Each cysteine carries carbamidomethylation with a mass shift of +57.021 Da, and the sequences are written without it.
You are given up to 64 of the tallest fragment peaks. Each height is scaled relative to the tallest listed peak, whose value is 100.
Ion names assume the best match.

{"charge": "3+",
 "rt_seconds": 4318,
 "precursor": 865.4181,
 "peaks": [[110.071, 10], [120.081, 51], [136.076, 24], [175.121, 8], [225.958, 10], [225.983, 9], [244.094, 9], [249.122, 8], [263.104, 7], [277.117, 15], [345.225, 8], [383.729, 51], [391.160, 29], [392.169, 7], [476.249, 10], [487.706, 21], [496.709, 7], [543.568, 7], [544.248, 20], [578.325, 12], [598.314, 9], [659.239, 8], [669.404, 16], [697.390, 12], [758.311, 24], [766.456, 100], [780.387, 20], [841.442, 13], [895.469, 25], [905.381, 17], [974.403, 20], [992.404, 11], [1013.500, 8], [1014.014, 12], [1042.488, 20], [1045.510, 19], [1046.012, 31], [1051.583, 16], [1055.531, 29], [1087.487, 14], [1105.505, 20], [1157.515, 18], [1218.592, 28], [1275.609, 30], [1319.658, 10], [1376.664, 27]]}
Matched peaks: y1 +R (175.121) | y3 +AV (345.225) | y7 (669.404) | y8 +P (766.456) | y8^2+ (383.729) | y10 +CE (1055.531) | y12 +GY (1275.609) | b6 (659.239) | b7 +V (758.311) | b8 +F (905.381) | b9 +S (992.404) | b9^2+ (496.709) | b10 +L (1105.505) | b11 +L (1218.592) | b13 +TG (1376.664) | b9-18 (974.403) | b9-18^2+ (487.706) | b10-18 (1087.487) | b10-18^2+ (544.248) | GGE internal (244.094) | imm. H (110.071) | imm. F (120.081) | imm. Y (136.076)
Peptide: HGGEDYVFSLLTGYCEPPAGVAVR
Reliability: high, 99%
Lower-ranked matches: none
PTMs: only the fixed ones | Calculated monoisotopic mass: 2593.2271 Da | Measured neutral mass: 2593.232 Da

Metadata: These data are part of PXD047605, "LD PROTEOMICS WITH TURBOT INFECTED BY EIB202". Organism(s): Scophthalmus maximus. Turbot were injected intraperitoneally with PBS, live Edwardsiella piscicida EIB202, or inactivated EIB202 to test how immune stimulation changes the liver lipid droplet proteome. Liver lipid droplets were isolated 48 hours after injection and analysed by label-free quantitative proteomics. Proteolysis: trypsin. Recorded with HCD fragmentation (instrument: Q Exactive HF).